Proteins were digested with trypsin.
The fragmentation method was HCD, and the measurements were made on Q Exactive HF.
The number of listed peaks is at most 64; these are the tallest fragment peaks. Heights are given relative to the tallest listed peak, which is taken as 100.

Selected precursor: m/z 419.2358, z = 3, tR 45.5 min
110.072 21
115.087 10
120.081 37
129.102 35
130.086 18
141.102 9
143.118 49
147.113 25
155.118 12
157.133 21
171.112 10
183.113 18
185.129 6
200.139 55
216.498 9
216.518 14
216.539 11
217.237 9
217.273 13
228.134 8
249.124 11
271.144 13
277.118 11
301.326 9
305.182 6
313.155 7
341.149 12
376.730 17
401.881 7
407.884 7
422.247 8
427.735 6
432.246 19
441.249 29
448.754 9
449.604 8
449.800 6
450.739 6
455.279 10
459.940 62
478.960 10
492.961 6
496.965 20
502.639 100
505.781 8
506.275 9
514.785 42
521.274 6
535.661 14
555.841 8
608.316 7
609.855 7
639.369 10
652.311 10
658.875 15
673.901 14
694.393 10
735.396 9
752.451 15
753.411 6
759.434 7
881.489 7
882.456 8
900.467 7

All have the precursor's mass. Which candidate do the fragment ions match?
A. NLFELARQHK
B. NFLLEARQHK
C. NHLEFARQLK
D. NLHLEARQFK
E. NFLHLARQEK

Final answer: A, NLFELARQHK. For the b and y ions, the match counts are 8 for A, 4 for B, 1 for C, 4 for D and 3 for E.

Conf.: secure
Matched peaks: 110.072 = imm. H, 120.081 = imm. F, 129.102 = y1-18, 130.086 = y1-17, 147.113 = y1, 200.139 = a2, 228.134 = b2, 376.730 = y6(2+), 432.246 = y7-18(2+), 441.249 = y7(2+), 505.781 = y8-18(2+), 506.275 = y8-17(2+), 514.785 = y8(2+), 639.369 = y5, 752.451 = y6, 881.489 = y7